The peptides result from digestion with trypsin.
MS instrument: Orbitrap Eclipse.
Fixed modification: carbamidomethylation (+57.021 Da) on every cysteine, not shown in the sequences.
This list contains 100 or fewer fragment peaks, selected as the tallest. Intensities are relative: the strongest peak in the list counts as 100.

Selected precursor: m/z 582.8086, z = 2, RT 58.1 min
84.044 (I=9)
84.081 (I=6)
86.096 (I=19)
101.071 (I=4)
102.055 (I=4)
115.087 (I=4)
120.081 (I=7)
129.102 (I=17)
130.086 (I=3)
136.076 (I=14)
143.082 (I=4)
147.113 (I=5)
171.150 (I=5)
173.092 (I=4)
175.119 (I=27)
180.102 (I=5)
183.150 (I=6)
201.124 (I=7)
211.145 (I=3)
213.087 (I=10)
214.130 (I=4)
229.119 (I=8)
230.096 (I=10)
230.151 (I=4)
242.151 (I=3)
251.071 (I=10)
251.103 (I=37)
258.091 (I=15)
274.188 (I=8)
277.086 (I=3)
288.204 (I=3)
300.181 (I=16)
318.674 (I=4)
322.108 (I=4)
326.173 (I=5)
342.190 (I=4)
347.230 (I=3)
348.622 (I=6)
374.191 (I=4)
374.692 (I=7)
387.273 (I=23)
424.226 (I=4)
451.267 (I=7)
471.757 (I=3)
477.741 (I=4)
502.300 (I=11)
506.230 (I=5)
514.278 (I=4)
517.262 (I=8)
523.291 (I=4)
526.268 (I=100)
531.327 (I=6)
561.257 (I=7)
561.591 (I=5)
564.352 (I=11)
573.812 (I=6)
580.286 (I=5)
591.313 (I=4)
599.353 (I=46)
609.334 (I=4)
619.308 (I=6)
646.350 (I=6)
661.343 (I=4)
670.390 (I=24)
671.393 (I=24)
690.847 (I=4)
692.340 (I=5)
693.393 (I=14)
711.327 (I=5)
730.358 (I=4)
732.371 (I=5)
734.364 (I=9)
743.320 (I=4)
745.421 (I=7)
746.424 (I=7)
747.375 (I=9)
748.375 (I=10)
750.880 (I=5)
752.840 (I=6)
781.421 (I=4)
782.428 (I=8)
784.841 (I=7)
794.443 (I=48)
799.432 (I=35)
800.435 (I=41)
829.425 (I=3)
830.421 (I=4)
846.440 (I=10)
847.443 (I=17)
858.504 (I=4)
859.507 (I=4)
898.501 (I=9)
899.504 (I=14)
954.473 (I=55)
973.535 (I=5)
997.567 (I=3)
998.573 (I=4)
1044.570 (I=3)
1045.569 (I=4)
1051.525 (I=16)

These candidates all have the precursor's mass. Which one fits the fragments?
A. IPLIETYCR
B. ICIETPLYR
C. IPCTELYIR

C, sequence IPCTELYIR. In terms of matched b and y ions, the counts are 6 for A, 4 for B and 11 for C.

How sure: 0.99
Peak annotations: y8++ 526.268, y7 954.473, y6 794.443, y1 175.119, immonium L/I 86.096, y8 1051.525, immonium Y 136.076, y5 693.393, y4 564.352, immonium E-H2O 84.044, y8-H2O++ 517.262, y3 451.267, a2 183.150, immonium E 102.055, y7++ 477.741, b2 211.145, y2 288.204